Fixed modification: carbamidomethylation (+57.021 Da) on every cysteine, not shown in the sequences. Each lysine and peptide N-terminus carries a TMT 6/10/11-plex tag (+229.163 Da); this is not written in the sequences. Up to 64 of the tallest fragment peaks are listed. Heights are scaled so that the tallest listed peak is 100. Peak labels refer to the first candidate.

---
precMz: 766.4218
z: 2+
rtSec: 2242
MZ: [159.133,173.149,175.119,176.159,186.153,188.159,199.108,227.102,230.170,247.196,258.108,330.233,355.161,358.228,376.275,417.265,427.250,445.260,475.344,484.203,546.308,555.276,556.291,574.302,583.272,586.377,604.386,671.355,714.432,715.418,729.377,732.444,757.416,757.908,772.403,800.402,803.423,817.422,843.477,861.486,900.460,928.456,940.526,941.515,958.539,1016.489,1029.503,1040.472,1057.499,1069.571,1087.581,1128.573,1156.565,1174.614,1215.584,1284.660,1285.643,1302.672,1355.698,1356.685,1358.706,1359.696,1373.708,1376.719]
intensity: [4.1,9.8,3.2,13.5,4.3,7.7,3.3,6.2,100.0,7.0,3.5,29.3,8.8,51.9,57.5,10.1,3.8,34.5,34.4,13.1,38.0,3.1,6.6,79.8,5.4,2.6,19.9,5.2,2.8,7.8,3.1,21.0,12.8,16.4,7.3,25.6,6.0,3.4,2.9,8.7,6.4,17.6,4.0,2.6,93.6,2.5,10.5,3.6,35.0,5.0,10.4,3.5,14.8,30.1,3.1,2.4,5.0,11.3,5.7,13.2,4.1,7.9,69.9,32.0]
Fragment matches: internal EP-CO at 199.108, internal EP at 227.102, cleaved tag at 230.170, internal EQ at 258.108, a1 at 330.233, internal PEQ at 355.161, b1 at 358.228, y1 at 376.275, a2 at 417.265, b2-H2O at 427.250, b2 at 445.260, y2 at 475.344, internal EPEQ at 484.203, a3 at 546.308, b3-H2O at 556.291, b3 at 574.302, internal PEQEV at 583.272, y3-H2O at 586.377, y3 at 604.386, b4 at 671.355, y4-H2O at 714.432, y4-NH3 at 715.418, y4 at 732.444, precursor-H2O++ at 757.416, precursor-NH3++ at 757.908, a5 at 772.403, b5 at 800.402, y5-H2O at 843.477, y5 at 861.486, a6 at 900.460, b6 at 928.456, y6-H2O at 940.526, y6-NH3 at 941.515, y6 at 958.539, a7 at 1029.503, b7-NH3 at 1040.472, b7 at 1057.499, y7-H2O at 1069.571, y7 at 1087.581, a8 at 1128.573, b8 at 1156.565, y8 at 1174.614
Proposed sequence: QSEPEQEVK (prob. 99%)
Formula: C60[13C]8H112N14[15N]2O23 | Calculated mass: 1530.8295 Da | Mass error: -0.3 ppm | Matched intensity: 79% | Bond coverage: 8 of 8 | Taxon: Drosophila melanogaster | Observed mass: 1530.829 Da | Order taken from the database: none

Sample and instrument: Material from Drosophila melanogaster was analysed. Conditions of this sample: material: embryos; time: 18-24 h after egg laying; extract: anti-HA immunoprecipitation; mixed conditions: BRWD3-HA IP and Oregon-R control IP, 3 replicates each. Cleavage enzyme: trypsin. Spectra were acquired by HCD fragmentation; the instrument was Orbitrap Fusion.